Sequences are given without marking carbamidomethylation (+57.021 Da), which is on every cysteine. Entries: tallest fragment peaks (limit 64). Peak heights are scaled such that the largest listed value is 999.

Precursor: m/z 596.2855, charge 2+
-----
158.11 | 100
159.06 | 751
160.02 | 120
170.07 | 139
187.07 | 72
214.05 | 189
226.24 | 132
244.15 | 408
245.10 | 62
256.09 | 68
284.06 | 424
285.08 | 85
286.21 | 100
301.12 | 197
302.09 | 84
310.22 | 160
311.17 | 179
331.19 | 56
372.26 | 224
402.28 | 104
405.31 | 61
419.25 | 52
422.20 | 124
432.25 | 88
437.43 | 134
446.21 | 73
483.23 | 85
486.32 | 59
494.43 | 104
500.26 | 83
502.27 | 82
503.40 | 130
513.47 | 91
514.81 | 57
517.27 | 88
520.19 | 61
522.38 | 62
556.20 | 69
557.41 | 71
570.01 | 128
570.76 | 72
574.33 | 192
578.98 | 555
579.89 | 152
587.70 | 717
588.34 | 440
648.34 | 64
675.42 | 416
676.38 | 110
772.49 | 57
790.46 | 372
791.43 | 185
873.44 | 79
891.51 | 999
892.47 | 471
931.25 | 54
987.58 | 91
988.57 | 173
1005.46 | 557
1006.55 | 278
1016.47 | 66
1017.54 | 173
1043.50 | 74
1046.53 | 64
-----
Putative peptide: WNTDTSDKPK (confidence 0.99)
Modified residues: none
Molecular formula: C51H78N14O19
Share of listed intensity explained: 55%
Bonds covered: 7 of 9
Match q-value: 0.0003
Neutral mass: 1190.556 Da
Explained peaks:
244.15	y2
372.26	y3
574.33	y5
675.42	y6
790.46	y7
891.51	y8
446.21	y8 2+
1005.46	y9
503.40	y9 2+
301.12	b2
402.28	b3
517.27	b4
226.24	y2-H2O
557.41	y5-NH3
772.49	y7-H2O
873.44	y8-H2O
494.43	y9-H2O 2+
284.06	b2-NH3
500.26	b4-NH3
931.25	b8-NH3
587.70	precursor-H2O 2+
676.38	y6 M+1
791.43	y7 M+1
892.47	y8 M+1
1006.55	y9 M+1

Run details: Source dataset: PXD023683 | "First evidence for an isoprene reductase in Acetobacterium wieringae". Recorded for this sample: organism: enrichment culture (Acetobacterium wieringae and Comamonas sp.); material: cells; medium: H2/bicarbonate minimal medium; treatment: isoprene; time: 10 days. Protein digestion was performed with trypsin. Mass spectrometer: Orbitrap Fusion Lumos. Fragmentation method: HCD. Fragment m/z values are accurate only to about 0.5.